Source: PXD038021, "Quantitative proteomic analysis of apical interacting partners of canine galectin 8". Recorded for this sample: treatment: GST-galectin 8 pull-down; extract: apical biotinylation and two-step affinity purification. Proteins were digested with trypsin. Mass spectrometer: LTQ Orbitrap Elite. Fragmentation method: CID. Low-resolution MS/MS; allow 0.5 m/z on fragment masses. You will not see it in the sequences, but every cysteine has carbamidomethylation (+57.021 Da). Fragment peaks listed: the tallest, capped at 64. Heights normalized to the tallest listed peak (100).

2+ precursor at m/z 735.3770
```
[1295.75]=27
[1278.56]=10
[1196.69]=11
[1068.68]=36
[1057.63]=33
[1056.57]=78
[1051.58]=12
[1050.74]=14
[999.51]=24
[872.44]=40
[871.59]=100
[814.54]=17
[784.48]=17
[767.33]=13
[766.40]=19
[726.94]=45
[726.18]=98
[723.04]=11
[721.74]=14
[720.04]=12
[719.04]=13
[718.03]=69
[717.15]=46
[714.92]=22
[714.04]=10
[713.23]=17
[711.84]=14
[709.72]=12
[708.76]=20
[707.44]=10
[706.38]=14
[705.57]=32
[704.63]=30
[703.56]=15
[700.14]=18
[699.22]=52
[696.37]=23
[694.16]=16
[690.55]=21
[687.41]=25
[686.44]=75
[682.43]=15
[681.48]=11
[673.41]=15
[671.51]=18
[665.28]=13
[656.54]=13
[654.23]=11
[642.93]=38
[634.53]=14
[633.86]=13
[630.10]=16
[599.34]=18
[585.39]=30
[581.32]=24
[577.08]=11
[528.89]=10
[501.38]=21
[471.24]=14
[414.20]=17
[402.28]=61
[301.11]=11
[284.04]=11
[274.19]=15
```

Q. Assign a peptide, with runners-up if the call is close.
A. GQDLGQGQGQVQVR
Chance of being right: 99%

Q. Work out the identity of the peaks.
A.
274.19,y2
402.28,y3
501.38,y4
686.44,y6
814.54,y7
871.59,y8
999.51,y9
1056.57,y10
528.89,y10++
585.39,y11++
642.93,y12++
301.11,b3
414.20,b4
471.24,b5
599.34,b6
784.48,b8
1068.68,b11
1196.69,b12
1295.75,b13
284.04,b3-NH3
581.32,b6-H2O
766.40,b8-H2O
1278.56,b13-NH3
726.18,precursor-H2O++
687.41,y6 isotope
872.44,y8 isotope
1057.63,y10 isotope